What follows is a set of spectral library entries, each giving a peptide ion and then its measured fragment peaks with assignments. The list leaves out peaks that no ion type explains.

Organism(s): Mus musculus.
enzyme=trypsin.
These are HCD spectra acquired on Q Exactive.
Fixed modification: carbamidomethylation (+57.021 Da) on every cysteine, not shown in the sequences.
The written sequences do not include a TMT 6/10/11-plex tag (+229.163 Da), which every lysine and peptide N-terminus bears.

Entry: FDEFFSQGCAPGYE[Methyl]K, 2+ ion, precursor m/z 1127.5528
120.081 17.3 imm. F
136.076 4.6 imm. Y
155.082 4.4 int(PG)
169.097 1.6 int(AP)
230.171 100.0 cleaved tag
318.145 3.1 int(PGY)
349.244 7.9 a1
376.276 31.0 y1
377.239 11.0 b1
492.267 48.2 b2
519.335 14.6 y2
593.315 10.5 a3
621.310 28.9 b3
682.399 5.4 y3
739.420 4.1 y4
740.378 8.0 a4
768.377 16.4 b4
836.473 44.5 y5
887.451 8.4 a5
907.511 5.0 y6
915.448 12.2 b5
984.466 4.6 b6-H2O
1002.481 3.3 b6
1124.557 5.2 y8
1130.534 1.4 b7
1418.626 1.5 b10
Conf.: 90%

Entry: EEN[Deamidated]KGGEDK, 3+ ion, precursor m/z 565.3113
102.055 9.8 imm. E
230.170 100.0 cleaved tag
331.219 11.7 a1
359.214 17.1 b1
376.275 58.2 y1
488.256 12.1 b2
491.302 11.9 y2
546.327 34.8 y6^2
603.282 52.0 b3
659.829 26.1 b8^2
716.375 7.7 y5-H2O
734.387 14.4 y5
Conf.: 99%